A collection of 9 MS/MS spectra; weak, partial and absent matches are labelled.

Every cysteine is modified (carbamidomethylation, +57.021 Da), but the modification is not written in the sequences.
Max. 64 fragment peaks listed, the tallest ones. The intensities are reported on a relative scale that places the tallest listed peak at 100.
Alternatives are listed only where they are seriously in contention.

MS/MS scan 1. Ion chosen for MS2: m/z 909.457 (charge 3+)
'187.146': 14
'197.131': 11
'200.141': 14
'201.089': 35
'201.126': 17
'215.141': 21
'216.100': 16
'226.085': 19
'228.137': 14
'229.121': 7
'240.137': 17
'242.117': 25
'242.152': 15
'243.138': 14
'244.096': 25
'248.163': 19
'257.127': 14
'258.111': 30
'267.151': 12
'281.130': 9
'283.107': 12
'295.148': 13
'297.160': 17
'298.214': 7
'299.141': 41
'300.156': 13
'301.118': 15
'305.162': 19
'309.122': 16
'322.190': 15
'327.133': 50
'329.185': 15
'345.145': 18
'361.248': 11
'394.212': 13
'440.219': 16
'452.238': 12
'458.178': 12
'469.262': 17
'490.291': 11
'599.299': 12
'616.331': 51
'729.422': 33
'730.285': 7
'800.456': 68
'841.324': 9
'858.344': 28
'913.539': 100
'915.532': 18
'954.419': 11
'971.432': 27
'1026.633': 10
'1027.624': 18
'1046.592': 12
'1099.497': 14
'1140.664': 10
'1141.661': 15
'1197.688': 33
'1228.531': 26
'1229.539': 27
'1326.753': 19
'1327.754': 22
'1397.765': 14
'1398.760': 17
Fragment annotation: none made
Proposed peptides: unidentified

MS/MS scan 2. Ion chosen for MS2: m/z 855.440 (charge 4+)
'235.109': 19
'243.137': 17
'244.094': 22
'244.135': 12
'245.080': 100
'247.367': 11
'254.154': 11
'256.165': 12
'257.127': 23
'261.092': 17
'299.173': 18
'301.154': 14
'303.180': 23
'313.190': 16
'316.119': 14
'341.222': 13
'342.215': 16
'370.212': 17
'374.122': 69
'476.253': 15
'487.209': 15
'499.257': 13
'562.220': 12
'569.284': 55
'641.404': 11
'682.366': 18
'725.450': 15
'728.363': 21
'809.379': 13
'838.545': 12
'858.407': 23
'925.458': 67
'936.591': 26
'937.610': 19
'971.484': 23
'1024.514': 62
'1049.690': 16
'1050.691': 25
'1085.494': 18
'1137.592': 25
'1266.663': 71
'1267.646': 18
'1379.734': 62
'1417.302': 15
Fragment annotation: none made
Proposed peptides: no peptide assigned

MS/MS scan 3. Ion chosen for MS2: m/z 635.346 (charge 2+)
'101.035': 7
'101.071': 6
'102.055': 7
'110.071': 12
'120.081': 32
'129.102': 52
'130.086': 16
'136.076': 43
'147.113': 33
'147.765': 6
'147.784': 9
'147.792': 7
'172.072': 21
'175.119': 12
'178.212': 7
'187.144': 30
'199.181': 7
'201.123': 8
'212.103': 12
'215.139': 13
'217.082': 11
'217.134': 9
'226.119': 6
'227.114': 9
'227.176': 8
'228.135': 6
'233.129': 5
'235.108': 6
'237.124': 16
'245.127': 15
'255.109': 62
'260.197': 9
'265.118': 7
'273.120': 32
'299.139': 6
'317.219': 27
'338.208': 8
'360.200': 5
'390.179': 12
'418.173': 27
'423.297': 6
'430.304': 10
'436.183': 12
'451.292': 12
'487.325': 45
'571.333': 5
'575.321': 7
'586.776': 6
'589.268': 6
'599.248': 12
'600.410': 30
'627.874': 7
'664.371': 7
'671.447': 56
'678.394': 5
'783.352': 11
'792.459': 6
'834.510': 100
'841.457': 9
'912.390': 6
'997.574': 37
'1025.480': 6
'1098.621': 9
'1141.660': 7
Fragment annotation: y1 +K at 147.113; y2 +I at 260.197; y3 +G at 317.219; y4 +L at 430.304; y5 +G at 487.325; y6 +I at 600.410; y7 +A at 671.447; y8 +Y at 834.510; y9 +Y at 997.574; y10 +T at 1098.621; y1-H2O at 129.102; y1-NH3 at 130.086; int. GLG at 228.135; Y immonium at 136.076
Proposed peptides:
1. (+42.01)-GATYYAIGLGIK selected as M+1 (0.90)

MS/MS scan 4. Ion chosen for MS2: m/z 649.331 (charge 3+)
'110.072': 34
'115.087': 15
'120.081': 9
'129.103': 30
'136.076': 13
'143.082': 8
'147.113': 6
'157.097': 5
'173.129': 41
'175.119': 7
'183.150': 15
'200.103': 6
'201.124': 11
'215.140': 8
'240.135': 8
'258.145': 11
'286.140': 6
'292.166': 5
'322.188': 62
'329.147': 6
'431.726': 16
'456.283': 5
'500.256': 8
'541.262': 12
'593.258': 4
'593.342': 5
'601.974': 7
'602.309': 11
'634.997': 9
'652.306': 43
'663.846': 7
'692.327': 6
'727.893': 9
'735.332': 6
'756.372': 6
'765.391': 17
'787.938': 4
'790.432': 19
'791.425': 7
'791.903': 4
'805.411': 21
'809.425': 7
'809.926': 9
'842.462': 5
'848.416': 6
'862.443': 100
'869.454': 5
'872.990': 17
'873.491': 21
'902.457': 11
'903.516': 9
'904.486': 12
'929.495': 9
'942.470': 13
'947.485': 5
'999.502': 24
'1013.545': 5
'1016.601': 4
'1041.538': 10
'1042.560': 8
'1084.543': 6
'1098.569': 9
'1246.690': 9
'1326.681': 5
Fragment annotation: y1 +R at 175.119; y2 +F at 322.188; y5 +SQD at 652.306; y6 +I at 765.391; y7 +P at 862.443; y7++ at 431.726; y8 +H at 999.502; y8++ at 500.256; y9 +V at 1098.569; y11 +DI at 1326.681; y11++ at 663.846; y12++ +K at 727.893; y13++ +Y at 809.425; y15++ +GE at 902.457; y15+++ at 601.974; int. IS-CO at 173.129; int. IS at 201.124; int. YK at 292.166; int. KDIV at 456.283; int. PISQD at 541.262; H immonium at 110.072; F immonium at 120.081; Y immonium at 136.076; y15+++ M+1 at 602.309; y13++ M+1 at 809.926
Proposed peptides:
1. (+42.01)-VGEYKDIVHPISQDFR selected as M+1 (0.99)

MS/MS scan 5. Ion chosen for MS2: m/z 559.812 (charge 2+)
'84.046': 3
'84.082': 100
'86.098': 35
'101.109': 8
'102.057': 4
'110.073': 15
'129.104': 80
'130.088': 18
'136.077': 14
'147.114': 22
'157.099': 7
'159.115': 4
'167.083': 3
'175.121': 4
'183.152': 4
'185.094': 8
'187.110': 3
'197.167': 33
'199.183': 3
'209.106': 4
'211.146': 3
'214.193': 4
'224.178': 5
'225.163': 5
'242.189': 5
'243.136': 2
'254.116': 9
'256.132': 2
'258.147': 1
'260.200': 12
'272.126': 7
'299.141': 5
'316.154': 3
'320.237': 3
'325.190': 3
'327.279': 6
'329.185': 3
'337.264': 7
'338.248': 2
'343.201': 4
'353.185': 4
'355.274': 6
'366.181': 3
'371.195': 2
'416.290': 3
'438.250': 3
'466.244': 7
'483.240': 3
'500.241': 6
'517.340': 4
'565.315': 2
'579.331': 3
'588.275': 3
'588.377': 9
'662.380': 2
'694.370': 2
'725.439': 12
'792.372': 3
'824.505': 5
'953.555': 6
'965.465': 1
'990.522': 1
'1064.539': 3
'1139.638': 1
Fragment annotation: none made
Proposed peptides: no confident match

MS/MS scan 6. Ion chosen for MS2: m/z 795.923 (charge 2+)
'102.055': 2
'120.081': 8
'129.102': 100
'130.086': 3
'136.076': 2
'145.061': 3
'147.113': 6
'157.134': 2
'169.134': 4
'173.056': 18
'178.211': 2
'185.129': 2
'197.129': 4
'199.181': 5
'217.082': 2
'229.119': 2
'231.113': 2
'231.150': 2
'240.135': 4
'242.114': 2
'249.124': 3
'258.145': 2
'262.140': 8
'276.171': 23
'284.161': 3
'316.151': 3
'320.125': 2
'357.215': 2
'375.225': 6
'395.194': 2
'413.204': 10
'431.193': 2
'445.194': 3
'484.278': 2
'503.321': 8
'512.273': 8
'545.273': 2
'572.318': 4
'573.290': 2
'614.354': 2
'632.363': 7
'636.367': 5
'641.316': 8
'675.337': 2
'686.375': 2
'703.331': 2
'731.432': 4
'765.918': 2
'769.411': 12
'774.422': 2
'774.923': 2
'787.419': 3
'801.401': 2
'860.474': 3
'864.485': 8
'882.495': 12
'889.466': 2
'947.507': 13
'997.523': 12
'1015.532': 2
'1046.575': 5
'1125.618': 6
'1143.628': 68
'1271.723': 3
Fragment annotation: y1 +K at 147.113; y2 +D at 262.140; y3 +L at 375.225; y4 +K at 503.321; y5 +E at 632.363; y6 +V at 731.432; y7 +E at 860.474; y8 +S at 947.507; y9 +V at 1046.575; y10 +P at 1143.628; y10++ at 572.318; y11 +K at 1271.723; y11++ at 636.367; y1-H2O at 129.102; y1-NH3 at 130.086; y3-H2O at 357.215; y5-H2O at 614.354; y10-H2O at 1125.618; int. PVS at 284.161; int. VSE at 316.151; int. PVSE at 413.204; int. SEVE at 445.194; int. PVSEV at 512.273; int. PVSEVE at 641.316; E immonium at 102.055; F immonium at 120.081
Proposed peptides:
1. (+42.01)-EFKPVSEVEKLDK selected as M+1 (0.90)

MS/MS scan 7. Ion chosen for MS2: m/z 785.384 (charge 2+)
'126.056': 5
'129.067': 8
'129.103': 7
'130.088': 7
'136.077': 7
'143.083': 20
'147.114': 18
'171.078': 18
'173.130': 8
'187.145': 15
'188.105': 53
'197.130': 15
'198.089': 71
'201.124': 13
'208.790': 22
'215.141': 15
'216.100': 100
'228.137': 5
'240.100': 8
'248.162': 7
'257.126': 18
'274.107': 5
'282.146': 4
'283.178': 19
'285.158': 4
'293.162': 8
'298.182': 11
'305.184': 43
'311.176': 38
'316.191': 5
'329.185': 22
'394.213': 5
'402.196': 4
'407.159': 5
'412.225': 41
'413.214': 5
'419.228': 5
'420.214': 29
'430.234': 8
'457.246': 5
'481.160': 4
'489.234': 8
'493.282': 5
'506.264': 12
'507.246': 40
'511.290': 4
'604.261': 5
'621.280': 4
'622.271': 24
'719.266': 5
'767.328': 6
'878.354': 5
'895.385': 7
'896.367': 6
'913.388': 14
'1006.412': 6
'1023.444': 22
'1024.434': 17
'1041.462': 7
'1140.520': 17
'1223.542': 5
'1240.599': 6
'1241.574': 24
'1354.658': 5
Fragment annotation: y1 +K at 147.114; y2 +T at 248.162; y3 +G at 305.184; y4 +N(+0.98) at 420.214; y5 +S at 507.246; y6 +D at 622.271; y8 +QY at 913.388; y9 +Q at 1041.462; y10 +V at 1140.520; y11 +T at 1241.574; y12 +I at 1354.658; b2 +NT at 216.100; b3 +I at 329.185; b4 +T at 430.234; y1-H2O at 129.103; y1-NH3 at 130.088; y4-H2O at 402.196; y5-H2O at 489.234; y6-H2O at 604.261; y7-H2O at 767.328; y8-H2O at 895.385; y8-NH3 at 896.367; y9-H2O at 1023.444; y9-NH3 at 1024.434; b2-H2O at 198.089; b3-H2O at 311.176; b4-H2O at 412.225; b5-H2O at 511.290; a2 at 188.105; int. TV-CO at 173.130; int. TI-CO at 187.145; int. TI-H2O at 197.130; int. TV at 201.124; int. TI at 215.141; int. VQ at 228.137; int. QQ at 257.126; int. N(+0.98)GT at 274.107; int. TIT-H2O at 298.182; int. TIT at 316.191; int. QYD at 407.159; int. TVQQ at 457.246; int. YDSN(+0.98) at 481.160; Y immonium at 136.077
Proposed peptides:
1. NTITVQQYDSN(+0.98)GTK (0.99)

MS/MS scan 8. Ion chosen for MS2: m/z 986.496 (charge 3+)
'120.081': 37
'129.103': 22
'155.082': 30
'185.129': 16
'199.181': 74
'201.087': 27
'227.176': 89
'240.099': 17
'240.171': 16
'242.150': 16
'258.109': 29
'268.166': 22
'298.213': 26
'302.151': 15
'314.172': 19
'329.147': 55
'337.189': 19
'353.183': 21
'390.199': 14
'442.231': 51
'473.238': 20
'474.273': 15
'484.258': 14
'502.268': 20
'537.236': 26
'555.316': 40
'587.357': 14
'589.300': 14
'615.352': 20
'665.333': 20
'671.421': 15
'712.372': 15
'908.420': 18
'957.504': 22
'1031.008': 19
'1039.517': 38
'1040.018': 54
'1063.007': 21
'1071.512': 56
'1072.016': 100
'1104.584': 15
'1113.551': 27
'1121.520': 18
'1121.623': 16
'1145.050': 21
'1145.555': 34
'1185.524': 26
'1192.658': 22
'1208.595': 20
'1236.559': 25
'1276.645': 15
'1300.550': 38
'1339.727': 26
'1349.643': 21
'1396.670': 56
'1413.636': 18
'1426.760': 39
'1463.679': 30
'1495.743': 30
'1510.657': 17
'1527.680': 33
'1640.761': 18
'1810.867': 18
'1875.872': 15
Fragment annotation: y3 +NEK at 390.199; y4 +M(+15.99) at 537.236; y5 +K at 665.333; y7 +NE at 908.420; y9 +NY at 1185.524; y10 +D at 1300.550; y11 +L at 1413.636; y12 +N at 1527.680; y13 +L at 1640.761; y19++ at 1145.050; b2 +IL at 227.176; b3 +A at 298.213; b5 +EQ at 555.316; y1-H2O at 129.103; y4-CH4SO at 473.238; y9-CH4SO at 1121.520; y10-CH4SO at 1236.559; y11-CH4SO at 1349.643; y12-CH4SO at 1463.679; y12-NH3 at 1510.657; y15-CH4SO at 1810.867; y18-NH3++ at 1063.007; a2 at 199.181; int. PGI at 268.166; int. FPG at 302.151; int. LAE at 314.172; int. AEQ at 329.147; int. LAEQ at 442.231; int. PGISF at 502.268; int. PGISFL at 615.352; F immonium at 120.081; y19++ M+1 at 1145.555
Proposed peptides:
1. ILAEQLFPGISFLNLDNYNEKM(+15.99)NEK selected as M+1 (0.90)
2. ILAEQLFPGISFLN(+0.98)LDNYNEKM(+15.99)NEK (0.10)

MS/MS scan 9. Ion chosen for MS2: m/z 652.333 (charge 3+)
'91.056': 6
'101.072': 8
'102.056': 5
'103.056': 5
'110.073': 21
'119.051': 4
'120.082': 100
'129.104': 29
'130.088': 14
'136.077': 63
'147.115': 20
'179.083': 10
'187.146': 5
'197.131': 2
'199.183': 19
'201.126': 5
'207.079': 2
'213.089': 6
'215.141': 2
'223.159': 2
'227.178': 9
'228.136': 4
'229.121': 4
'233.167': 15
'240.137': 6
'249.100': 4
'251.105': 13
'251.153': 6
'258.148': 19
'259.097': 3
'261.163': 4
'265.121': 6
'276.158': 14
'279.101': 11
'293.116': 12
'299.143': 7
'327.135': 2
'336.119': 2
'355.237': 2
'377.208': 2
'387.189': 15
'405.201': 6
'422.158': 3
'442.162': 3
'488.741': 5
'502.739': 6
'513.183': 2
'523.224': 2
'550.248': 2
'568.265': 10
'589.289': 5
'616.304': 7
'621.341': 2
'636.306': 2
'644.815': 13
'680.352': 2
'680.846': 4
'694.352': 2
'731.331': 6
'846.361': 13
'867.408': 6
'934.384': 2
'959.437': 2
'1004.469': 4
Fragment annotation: none made
Proposed peptides: unassigned

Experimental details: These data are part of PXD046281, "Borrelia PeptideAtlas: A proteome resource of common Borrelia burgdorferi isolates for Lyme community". This sample is of Borreliella burgdorferi origin.